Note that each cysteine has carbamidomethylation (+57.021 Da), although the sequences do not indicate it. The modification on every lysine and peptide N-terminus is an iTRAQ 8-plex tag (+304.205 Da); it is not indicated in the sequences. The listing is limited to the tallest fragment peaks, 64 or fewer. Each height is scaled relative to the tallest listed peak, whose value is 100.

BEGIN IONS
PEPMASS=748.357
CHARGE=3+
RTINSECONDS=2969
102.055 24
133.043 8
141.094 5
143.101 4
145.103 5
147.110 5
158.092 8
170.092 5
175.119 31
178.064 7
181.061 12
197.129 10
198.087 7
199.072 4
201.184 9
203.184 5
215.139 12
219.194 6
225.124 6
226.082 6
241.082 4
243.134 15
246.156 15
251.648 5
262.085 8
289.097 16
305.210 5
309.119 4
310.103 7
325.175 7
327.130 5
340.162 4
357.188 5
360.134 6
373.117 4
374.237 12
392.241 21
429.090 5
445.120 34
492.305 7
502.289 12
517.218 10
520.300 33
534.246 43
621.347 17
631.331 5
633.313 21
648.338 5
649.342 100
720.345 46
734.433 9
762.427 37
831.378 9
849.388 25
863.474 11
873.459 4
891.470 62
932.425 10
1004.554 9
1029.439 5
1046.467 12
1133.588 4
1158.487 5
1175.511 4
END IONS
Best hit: SQELELENM(ox)ESVCQAR
Estimated probability: 99%
Molecular formula: C83[13C]7H151N26[15N]O35S2; Intensity explained: 78%; Bonds covered: 13 of 15; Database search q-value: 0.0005; Observed mass: 2242.049 Da; Order not shown by the fragments: N8-M9, C13-Q14
Interpreted peaks:
175.12  y1 +R
246.16  y2 +A
534.25  y4 +CQ
633.31  y5 +V
720.35  y6 +S
849.39  y7 +E
392.24  b1 +S
520.30  b2 +Q
649.34  b3 +E
762.43  b4 +L
891.47  b5 +E
1004.55  b6 +L
1133.59  b7 +E
158.09  y1-NH3
357.19  y3-NH3
517.22  y4-NH3
831.38  y7-H2O
932.43  y8-CH4SO
1046.47  y9-CH4SO
1175.51  y10-CH4SO
502.29  b2-H2O
631.33  b3-H2O
873.46  b5-H2O
492.31  a2
621.35  a3
734.43  a4
863.47  a5
215.14  int(EL-CO)
225.12  int(EL-H2O)
243.13  int(EL)
262.09  int(NM(ox))
289.10  int(CQ)
360.13  int(CQA)
102.06  imm E
133.04  imm C(cam)
305.21  cleaved tag

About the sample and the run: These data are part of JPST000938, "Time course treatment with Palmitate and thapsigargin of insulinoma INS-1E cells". Derived from Rattus rattus. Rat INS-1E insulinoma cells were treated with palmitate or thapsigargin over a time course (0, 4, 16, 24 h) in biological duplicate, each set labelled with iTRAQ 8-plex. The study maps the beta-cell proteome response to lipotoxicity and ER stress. Experimental condition: material: INS-1E insulinoma cells; strain: INS-1E. Protease for the digest: trypsin. MS instrument: LTQ Orbitrap Velos | fragmentation: HCD.